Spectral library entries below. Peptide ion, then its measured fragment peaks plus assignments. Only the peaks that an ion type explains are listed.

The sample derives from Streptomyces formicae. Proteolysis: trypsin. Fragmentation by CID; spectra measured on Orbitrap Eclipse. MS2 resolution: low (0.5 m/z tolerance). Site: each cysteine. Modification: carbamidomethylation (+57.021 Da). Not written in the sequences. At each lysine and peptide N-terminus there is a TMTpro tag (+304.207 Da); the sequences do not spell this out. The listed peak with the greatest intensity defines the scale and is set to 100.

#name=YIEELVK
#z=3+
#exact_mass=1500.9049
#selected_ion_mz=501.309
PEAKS
420.21 | 9 [b4^2];
451.30 | 100 [y1];
452.30 | 31 [y1 iso1];
477.23 | 58 [b5^2];
526.75 | 82 [b6^2];
550.41 | 37 [y2];
551.37 | 18 [y2 iso1];
839.46 | 15 [b4];
952.48 | 8 [b5]
Confidence: 99%

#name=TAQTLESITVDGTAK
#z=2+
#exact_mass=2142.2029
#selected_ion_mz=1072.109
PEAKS
406.24 | 8 [b1];
451.35 | 19 [y1];
477.27 | 8 [b2];
522.43 | 14 [y2];
605.39 | 13 [b3];
623.39 | 4 [y3];
662.37 | 10 [y4-18];
680.44 | 81 [y4];
681.44 | 8 [y4 iso1];
706.42 | 11 [b4];
777.42 | 5 [y5-18];
795.45 | 52 [y5];
819.49 | 21 [b5];
894.54 | 19 [y6];
948.52 | 48 [b6];
949.42 | 8 [b6 iso1];
995.55 | 64 [y7];
996.49 | 11 [y7 iso1];
1017.63 | 7 [b7-18];
1035.56 | 23 [b7];
1108.65 | 13 [y8];
1130.62 | 42 [b8-18];
1148.62 | 32 [b8];
1149.66 | 7 [b8 iso1];
1195.70 | 39 [y9];
1196.57 | 4 [y9 iso1];
1231.66 | 12 [b9-18];
1249.66 | 25 [b9];
1250.63 | 4 [b9 iso1];
1306.69 | 6 [y10-18];
1324.71 | 29 [y10];
1325.69 | 6 [y10 iso1];
1330.69 | 39 [b10-18];
1348.76 | 13 [b10];
1437.74 | 13 [y11];
1438.69 | 5 [y11 iso1];
1445.83 | 6 [b11-18];
1463.74 | 100 [b11];
1464.72 | 27 [b11 iso1];
1520.76 | 12 [b12];
1538.79 | 18 [y12];
1539.82 | 5 [y12 iso1];
1621.82 | 13 [b13];
1666.82 | 7 [y13];
1674.79 | 10 [b14-18];
1692.81 | 11 [b14];
1737.89 | 13 [y14]
Confidence: 99%

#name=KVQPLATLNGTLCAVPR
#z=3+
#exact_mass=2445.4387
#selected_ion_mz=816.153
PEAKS
369.15 | 13 [b1^2];
418.78 | 23 [b2^2];
482.76 | 100 [b3^2];
587.85 | 47 [b5^2];
602.28 | 13 [y5];
623.41 | 46 [b6^2];
673.92 | 35 [b7^2];
715.46 | 15 [y6];
730.98 | 26 [b8^2];
787.94 | 26 [b9^2];
798.38 | 18 [y7-18];
866.95 | 13 [b11^2];
873.48 | 32 [y8];
874.40 | 20 [y8 iso1];
964.60 | 24 [b3];
965.68 | 14 [b3 iso1];
987.49 | 53 [y9];
988.48 | 40 [y9 iso1];
1088.61 | 35 [b15^2];
1100.54 | 20 [y10];
1101.54 | 17 [y10 iso1];
1137.12 | 14 [b16^2];
1201.60 | 37 [y11];
1272.67 | 27 [y12];
1482.80 | 38 [y14]
Confidence: 98%

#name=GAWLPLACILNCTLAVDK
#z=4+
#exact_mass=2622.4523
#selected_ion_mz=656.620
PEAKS
415.42 | 8 [b2-18 or b5^2];
451.36 | 30 [y1];
452.32 | 5 [y1 iso1];
566.40 | 100 [y2];
567.40 | 21 [y2 iso1];
612.88 | 9 [y8^2];
619.44 | 7 [b3];
665.44 | 17 [y3];
666.44 | 5 [y3 iso1];
700.47 | 19 [b10^2];
725.92 | 4 [y10^2];
732.48 | 30 [b4];
733.53 | 10 [b4 iso1];
736.51 | 8 [y4];
935.51 | 11 [b14-18^2];
946.50 | 5 [y14^2];
980.52 | 31 [b15^2]
Confidence: 99%